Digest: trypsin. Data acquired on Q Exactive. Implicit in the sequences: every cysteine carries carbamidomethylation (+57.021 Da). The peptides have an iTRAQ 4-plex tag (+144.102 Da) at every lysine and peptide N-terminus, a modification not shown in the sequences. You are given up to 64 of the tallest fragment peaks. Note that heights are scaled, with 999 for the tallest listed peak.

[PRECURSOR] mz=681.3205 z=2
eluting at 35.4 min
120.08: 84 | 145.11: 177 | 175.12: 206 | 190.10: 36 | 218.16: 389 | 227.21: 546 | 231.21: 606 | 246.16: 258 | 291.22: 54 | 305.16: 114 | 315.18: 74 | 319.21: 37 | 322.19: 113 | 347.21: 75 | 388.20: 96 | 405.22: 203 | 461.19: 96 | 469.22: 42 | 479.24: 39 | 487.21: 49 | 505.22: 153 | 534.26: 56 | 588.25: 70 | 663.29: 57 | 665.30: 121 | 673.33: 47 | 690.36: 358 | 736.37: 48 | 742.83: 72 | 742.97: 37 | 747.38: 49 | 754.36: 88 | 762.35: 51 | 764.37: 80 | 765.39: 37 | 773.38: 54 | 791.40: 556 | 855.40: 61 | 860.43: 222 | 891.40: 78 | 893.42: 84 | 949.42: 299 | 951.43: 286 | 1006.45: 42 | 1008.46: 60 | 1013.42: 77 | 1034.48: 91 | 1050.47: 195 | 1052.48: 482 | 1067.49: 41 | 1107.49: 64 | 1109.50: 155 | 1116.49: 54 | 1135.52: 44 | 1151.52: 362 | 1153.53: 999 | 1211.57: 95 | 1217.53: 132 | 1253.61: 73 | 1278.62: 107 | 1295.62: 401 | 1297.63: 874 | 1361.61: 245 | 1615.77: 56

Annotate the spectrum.
- 175.12: y1
- 322.19: y2
- 469.22: y3
- 754.36: y6
- 855.40: y7
- 1116.49: y9
- 246.16: b1
- 347.21: b2
- 665.30: b5
- 764.37: b6
- 893.42: b7
- 305.16: y2-NH3
- 405.22: y3-CH4SO
- 690.36: y6-CH4SO
- 791.40: y7-CH4SO
- 1052.48: y9-CH4SO
- 218.16: a1
- 319.21: a2
- 479.24: a3
- 736.37: a6
- 120.08: imm F
- 145.11: whole tag

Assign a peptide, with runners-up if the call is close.
TTCTGVEM[Oxidation]FR (high, 99%)

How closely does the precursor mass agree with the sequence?
Expected m/z 681.3191; deviation +2.0 ppm.